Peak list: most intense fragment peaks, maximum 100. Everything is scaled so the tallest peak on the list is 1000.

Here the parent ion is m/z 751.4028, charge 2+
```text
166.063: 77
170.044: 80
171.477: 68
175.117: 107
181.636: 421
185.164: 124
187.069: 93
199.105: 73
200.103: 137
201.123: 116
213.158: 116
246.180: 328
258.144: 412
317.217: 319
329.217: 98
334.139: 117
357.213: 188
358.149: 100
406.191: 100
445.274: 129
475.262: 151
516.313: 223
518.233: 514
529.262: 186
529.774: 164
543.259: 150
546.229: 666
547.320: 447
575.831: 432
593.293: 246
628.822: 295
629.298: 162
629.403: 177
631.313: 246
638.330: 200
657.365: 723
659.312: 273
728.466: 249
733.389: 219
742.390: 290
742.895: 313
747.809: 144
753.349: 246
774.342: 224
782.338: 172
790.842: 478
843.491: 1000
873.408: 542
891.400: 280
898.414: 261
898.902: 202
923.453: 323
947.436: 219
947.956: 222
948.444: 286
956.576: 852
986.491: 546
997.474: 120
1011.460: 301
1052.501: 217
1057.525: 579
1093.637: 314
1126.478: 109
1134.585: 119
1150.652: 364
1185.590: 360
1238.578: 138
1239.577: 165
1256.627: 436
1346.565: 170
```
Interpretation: STYGHIDVLAQAVK (prob. 99%)
Mods: none | Calculated mass: 1500.7936 Da | Mass error: -1.7 ppm | Matched intensity: 62% | Bonds covered: 11 of 13 | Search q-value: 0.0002 | Precursor neutral mass: 1500.791 Da | Peptide ends: one end was not made by the enzyme | Order not fixed by the main ion series: S1-T2, V13-K14
Peak labels: y8 = 843.49, y9 = 956.58, y12^2+ = 657.37, b5 = 546.23, b10 = 1057.53, b9 = 986.49, b8 = 873.41, a5 = 518.23, y10^2+ = 547.32, b12 = 1256.63, y11^2+ = 575.83, y11 = 1150.65, b11 = 1185.59, y2 = 246.18, y3 = 317.22, y10 = 1093.64, precursor-NH3^2+ = 742.90, b12^2+ = 628.82, precursor-H2O^2+ = 742.39, b6 = 659.31, y7 = 728.47, b11^2+ = 593.29, b7 = 774.34, y5 = 516.31, b10^2+ = 529.26, y6 = 629.40, b12-NH3 = 1239.58, internal-AQ = 200.10, y4 = 445.27, internal-VL-CO = 185.16, b3-H2O = 334.14, internal-VL = 213.16, internal-YGH = 358.15

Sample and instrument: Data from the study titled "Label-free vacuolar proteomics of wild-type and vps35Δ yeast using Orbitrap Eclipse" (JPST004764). Sample: Saccharomyces cerevisiae. Sample conditions: strain: BY4741; material: isolated vacuoles; genotype: vps35 deletion; time: stationary phase. The protein sample was treated with trypsin for digestion. The instrument in this experiment was Orbitrap Eclipse; ions were fragmented by HCD.